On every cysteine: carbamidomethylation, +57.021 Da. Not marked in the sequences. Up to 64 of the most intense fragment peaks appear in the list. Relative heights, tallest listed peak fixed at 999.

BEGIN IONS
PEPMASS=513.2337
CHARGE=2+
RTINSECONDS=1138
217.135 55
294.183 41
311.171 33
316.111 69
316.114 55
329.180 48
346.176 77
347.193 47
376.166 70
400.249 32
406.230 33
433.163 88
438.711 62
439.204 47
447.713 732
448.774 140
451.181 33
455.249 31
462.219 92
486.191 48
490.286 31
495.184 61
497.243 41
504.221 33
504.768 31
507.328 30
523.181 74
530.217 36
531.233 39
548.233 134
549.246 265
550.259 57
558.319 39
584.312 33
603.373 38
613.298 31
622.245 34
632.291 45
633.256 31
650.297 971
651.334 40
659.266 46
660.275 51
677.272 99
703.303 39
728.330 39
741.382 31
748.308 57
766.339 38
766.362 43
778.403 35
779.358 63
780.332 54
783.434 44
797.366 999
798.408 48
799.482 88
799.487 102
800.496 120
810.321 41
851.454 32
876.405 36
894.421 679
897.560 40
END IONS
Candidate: MPFTSDEAK
Probability: 99%
PTMs: none
Molecular formula: C44H68N10O16S
Calculated monoisotopic mass: 1024.4535 Da
Precursor error: -0.7 ppm
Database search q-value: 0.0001
Neutral mass: 1024.453 Da
Residues the ladder does not order: E7-K9
Fragment annotation:
316.114  DEA internal
329.180  y_3-H2O
346.176  PFT internal
347.193  y_3
376.166  b_3
438.711  y_8-H2O 2+
439.204  y_8-NH3 2+
447.713  y_8 2+
451.181  FTSD internal
462.219  y_4
504.221  prec-H2O 2+
531.233  y_5-H2O
548.233  PFTSD internal
549.246  y_5
632.291  y_6-H2O
650.297  y_6
677.272  PFTSDE internal
779.358  y_7-H2O
780.332  y_7-NH3
797.366  y_7
876.405  y_8-H2O
894.421  y_8

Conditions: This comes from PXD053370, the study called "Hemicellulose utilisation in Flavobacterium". This sample is of Flavobacterium sp. F52 origin. Conditions of this sample: strain: DSM2064 (UW101); material: whole cells; medium: minimal A medium with xyloglucan. Proteins were subjected to digestion with trypsin. Instrument | Orbitrap Fusion.